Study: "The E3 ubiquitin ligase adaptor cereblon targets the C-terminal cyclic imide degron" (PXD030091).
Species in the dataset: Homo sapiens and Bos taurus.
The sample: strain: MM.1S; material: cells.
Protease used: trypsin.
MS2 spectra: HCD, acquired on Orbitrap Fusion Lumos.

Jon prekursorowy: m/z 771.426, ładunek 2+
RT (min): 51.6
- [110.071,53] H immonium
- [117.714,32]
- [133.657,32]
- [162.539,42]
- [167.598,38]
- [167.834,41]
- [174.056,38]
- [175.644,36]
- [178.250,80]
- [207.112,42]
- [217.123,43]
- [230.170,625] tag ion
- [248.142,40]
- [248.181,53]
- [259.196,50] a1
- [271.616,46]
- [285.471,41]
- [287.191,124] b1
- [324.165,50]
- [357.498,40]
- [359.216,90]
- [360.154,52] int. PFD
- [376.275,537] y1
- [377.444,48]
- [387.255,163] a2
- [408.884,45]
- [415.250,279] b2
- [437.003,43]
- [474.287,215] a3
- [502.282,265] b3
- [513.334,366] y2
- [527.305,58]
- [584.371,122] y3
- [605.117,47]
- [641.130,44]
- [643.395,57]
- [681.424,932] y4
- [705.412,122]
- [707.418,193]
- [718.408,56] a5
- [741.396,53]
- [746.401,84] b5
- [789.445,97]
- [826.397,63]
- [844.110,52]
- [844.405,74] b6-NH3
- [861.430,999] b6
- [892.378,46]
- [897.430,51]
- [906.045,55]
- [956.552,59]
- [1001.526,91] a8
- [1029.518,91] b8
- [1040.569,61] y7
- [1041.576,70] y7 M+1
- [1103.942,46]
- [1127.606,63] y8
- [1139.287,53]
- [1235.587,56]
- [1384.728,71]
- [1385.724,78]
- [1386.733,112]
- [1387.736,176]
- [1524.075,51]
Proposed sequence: (tmt)-GQSPFDPAHK(tmt)
Chance of being right: 99%
Monoisotopic mass: 1540.8404 Da; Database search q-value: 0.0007; Protein: Semaphorin-4A (SEMA4A, Q9H3S1); Protein positions: 174-183; Organism: Homo sapiens; Measured neutral mass: 1540.837 Da; Order taken from the database: P4-F5